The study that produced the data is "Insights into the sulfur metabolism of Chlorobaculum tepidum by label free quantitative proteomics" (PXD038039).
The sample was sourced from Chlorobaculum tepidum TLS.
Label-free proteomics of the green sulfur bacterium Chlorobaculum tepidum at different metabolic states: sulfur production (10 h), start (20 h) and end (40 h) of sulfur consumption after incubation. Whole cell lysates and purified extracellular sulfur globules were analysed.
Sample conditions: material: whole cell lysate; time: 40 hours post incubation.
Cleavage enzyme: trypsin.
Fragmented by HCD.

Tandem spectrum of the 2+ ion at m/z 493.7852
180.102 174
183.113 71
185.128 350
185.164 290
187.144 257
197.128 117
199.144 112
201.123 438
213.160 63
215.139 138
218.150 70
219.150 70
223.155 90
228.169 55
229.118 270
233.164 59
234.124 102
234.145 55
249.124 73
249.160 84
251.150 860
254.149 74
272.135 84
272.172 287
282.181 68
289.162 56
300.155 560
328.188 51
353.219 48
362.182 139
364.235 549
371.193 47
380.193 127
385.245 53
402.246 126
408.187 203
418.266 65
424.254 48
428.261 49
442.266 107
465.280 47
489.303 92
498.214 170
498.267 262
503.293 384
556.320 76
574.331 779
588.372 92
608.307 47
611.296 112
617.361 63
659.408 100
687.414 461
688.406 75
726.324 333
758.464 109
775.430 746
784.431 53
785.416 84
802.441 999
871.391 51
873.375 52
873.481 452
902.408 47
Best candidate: LADLATLNR
Estimated probability: 99%
PTMs: none
Monoisotopic mass: 985.5556 Da
Error: +0.2 ppm
Intensity explained: 37%
Bonds covered: 7 of 8
Source protein: Carboxyl-terminal protease (prc, Q8KDJ6)
Protein positions: 585-593
Neutral mass: 985.556 Da
Peptide ends: one end was not made by the enzyme
Order taken from the database: N8-R9
Marked peaks: 185.128 (b2), 272.135 (y2-NH3), 289.162 (y2), 300.155 (b3), 371.193 (int. ADLA), 402.246 (y3), 503.293 (y4), 556.320 (y5-H2O), 574.331 (y5), 687.414 (y6), 784.431 (y7-H2O), 785.416 (y7-NH3), 802.441 (y7), 873.481 (y8)